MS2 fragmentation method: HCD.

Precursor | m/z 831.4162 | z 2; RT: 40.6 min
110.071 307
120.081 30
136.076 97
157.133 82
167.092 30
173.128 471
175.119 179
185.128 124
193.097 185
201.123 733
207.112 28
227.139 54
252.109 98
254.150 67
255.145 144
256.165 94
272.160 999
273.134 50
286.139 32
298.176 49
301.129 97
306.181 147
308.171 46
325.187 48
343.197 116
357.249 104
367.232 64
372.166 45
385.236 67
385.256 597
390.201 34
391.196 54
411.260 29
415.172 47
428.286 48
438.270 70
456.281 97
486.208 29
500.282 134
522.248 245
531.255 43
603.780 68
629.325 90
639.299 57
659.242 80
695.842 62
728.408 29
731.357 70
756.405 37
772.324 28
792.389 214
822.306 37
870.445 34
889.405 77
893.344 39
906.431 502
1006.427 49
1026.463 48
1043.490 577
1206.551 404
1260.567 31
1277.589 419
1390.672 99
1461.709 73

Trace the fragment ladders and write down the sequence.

The precursor is at m/z 831.4162, its charge is 2+, and its neutral mass is 1660.818 Da.

y series (read from the C-terminus; start 19.018, water plus a proton):
y1 175.119: +156.101 = R
y3 385.256: +210.137 = perhaps L/I + P (order unknown)
y4 500.282: +115.026 = D
y5 629.325: +129.043 = E
y6 792.389: +163.064 = Y
y7 906.431: +114.042 = N
y8 1043.490: +137.059 = H
y9 1206.551: +163.061 = Y
y? 1461.709: +255.158 = perhaps R + V (order unknown)
MH+ minus the last y ion: 200.12 = perhaps L/I + S, or T + V (order unknown)

b series, N-terminal end first, starting from the mass of a proton (1.007):
b2 201.123: +200.116 = perhaps L/I + S, or T + V (order unknown)
b3 272.160: +71.037 = A
b5 456.281: +184.121 = perhaps A + L/I (order unknown)
b7 756.405: +300.124 = perhaps H + Y, or N + W (order unknown)
b8 870.445: +114.040 = N
b? 1277.589: +407.144 = a gap of unknown composition
b? 1390.672: +113.083 = L/I
From the end of the b ladder to the whole peptide (MH+, less water): 253.14 = perhaps P + R (order unknown)

From b 1390.672, y 175.119 and the neutral mass: 97.04 = P

These steps get as far as [200.116]A[184.121]YHNYEDLPR, leaving the gaps open. L is written for L/I.

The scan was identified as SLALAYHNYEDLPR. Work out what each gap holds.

200.116 Da is SL, whose residues add up to 200.116.
184.121 Da is LA, whose residues add up to 184.121.
Whole peptide: calculated 1660.821 Da, measured 1660.818.

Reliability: very strong
Assigned peaks: H immonium = 110.071, Y immonium = 136.076, int LA-CO = 157.133, a2 = 173.128, y1 = 175.119, int LA = 185.128, b2 = 201.123, int HN = 252.109, b3-H2O = 254.150, y2-NH3 = 255.145, int ALA = 256.165, b3 = 272.160, int YH-CO = 273.134, int YH = 301.129, b4-H2O = 367.232, int AYH = 372.166, y3 = 385.256, int YHN = 415.172, a5 = 428.286, b5-H2O = 438.270, b5 = 456.281, int AYHN = 486.208, y4 = 500.282, y8++ = 522.248, y9++ = 603.780, y5 = 629.325, b11++ = 639.299, b12++ = 695.842, a7 = 728.408, y12++ = 731.357, b7 = 756.405, y6 = 792.389, b8 = 870.445, y7-NH3 = 889.405, y7 = 906.431, y8-NH3 = 1026.463, y8 = 1043.490, y9 = 1206.551, b11 = 1277.589, b12 = 1390.672, y12 = 1461.709